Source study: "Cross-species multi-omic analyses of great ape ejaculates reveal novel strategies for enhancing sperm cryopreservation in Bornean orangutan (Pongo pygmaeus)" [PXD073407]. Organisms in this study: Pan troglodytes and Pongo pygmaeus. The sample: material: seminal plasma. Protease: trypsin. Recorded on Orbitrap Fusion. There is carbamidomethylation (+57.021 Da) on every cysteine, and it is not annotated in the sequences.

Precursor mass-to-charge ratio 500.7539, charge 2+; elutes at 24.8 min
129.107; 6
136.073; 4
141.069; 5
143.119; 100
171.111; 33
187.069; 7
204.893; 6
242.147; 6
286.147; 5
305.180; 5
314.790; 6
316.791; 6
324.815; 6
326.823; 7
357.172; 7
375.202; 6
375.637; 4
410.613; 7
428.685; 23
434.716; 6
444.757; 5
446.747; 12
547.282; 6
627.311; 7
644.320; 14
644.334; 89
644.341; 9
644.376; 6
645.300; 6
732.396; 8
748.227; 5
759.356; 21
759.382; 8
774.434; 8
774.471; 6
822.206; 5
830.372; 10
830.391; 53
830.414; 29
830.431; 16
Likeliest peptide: GIADPNQSAK 99%
PTMs: none; Calculated monoisotopic mass: 999.4985 Da; Intensity explained: 58%; Bond coverage: 5 of 9; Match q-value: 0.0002; Precursor neutral mass: 999.493 Da; Residues whose order the peaks leave open: G1-I2, N6-Q7, S8-K10
Explained peaks: {"305.180": "y3", "547.282": "y5", "644.334": "y6", "759.356": "y7", "830.391": "y8", "171.111": "b2", "242.147": "b3", "357.172": "b4", "627.311": "y6-NH3", "143.119": "a2", "187.069": "internal AD"}